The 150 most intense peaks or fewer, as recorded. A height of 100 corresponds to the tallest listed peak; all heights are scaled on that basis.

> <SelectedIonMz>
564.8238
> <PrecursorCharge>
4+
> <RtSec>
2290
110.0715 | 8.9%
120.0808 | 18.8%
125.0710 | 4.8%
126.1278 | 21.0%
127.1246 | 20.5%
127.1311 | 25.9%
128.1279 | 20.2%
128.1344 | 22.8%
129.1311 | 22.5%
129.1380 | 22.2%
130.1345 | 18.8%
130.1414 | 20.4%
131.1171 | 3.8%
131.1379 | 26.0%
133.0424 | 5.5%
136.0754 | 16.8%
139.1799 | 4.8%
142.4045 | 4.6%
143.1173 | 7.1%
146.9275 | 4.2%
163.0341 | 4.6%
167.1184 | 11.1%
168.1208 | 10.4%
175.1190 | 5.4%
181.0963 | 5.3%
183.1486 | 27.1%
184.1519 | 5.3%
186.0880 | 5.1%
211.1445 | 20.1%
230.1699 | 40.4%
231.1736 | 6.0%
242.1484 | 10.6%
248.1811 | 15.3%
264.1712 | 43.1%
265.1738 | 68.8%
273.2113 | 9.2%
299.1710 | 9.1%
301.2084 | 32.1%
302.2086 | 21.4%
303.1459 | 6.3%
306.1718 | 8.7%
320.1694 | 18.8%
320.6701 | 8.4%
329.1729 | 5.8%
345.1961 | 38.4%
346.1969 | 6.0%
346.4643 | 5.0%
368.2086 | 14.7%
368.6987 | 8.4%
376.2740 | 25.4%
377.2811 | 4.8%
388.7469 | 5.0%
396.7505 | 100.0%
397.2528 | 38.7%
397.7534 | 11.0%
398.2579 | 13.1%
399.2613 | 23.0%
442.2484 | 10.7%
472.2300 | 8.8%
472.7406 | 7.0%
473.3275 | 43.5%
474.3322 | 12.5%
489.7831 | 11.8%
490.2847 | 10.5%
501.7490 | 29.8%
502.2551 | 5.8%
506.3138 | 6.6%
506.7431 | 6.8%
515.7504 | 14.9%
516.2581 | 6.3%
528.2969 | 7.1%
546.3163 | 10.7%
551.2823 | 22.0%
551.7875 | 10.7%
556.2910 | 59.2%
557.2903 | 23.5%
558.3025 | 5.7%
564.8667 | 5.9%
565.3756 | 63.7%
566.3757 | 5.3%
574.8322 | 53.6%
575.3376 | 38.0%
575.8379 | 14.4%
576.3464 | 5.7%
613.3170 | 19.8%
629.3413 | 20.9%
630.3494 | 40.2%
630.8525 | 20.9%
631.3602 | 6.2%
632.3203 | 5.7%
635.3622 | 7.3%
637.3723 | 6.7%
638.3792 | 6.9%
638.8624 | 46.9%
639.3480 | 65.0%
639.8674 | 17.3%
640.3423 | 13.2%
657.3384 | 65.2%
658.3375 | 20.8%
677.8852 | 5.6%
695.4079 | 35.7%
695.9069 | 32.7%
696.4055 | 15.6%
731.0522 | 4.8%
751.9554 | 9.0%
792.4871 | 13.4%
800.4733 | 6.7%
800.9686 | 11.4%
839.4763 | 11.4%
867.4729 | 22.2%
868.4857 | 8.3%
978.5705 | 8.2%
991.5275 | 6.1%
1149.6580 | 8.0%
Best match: (+229.16)-DPNTPLLQGIADYRPK(+229.16) - very high, 99%
Modified residues: a TMT 6/10/11-plex tag on the N-terminus and a TMT 6/10/11-plex tag on K16
Bond coverage: 12 of 15
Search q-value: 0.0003
Protein match: Transcobalamin-2 (TCN2, P20062)
Location: 400-415
Species: Homo sapiens
Precursor neutral mass: 2255.266 Da
Stretches of unproven order: P5-L6, A11-D12, Y13-R14
Peak annotations: 126.1278 -> tag reporter | 127.1246 -> tag reporter | 127.1311 -> tag reporter | 128.1279 -> tag reporter | 128.1344 -> tag reporter | 129.1311 -> tag reporter | 129.1380 -> tag reporter | 130.1345 -> tag reporter | 130.1414 -> tag reporter | 131.1379 -> tag reporter | 136.0754 -> Y immonium | 183.1486 -> internal PL-CO | 184.1519 -> internal PL-CO 13C | 186.0880 -> internal QG | 211.1445 -> internal PL | 230.1699 -> intact tag | 231.1736 -> intact tag 13C | 242.1484 -> internal LQ | 299.1710 -> internal LQG | 320.1694 -> internal YR | 345.1961 -> b1 | 346.1969 -> b1 13C | 376.2740 -> y1 | 377.2811 -> y1 13C | 396.7505 -> y4^2 | 397.2528 -> y4^2 13C | 397.7534 -> y4^2 13C2 | 442.2484 -> b2 | 473.3275 -> y2 | 474.3322 -> y2 13C | 489.7831 -> y6^2 | 490.2847 -> y6^2 13C | 528.2969 -> a3 | 546.3163 -> y7^2 | 556.2910 -> b3 | 557.2903 -> b3 13C | 574.8322 -> y8^2 | 575.3376 -> y8^2 13C | 575.8379 -> y8^2 13C2 | 629.3413 -> a4 | 630.3494 -> y9-NH3^2 | 630.8525 -> y9-NH3^2 13C | 631.3602 -> y9-NH3^2 13C2 | 638.8624 -> y9^2 | 657.3384 -> b4 | 658.3375 -> b4 13C | 695.4079 -> y10^2 | 695.9069 -> y10^2 13C | 696.4055 -> y10^2 13C2 | 792.4871 -> y4 | 800.4733 -> y12^2 | 800.9686 -> y12^2 13C | 839.4763 -> a6 | 867.4729 -> b6

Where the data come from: The sample was obtained from Homo sapiens. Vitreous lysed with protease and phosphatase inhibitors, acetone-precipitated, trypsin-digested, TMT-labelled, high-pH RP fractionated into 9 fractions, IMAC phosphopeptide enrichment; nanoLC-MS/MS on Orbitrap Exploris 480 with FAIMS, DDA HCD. Experimental condition: material: vitreous humor. Enzymatic digestion was performed using trypsin. Spectra were acquired by HCD fragmentation; the instrument was Orbitrap Exploris 480.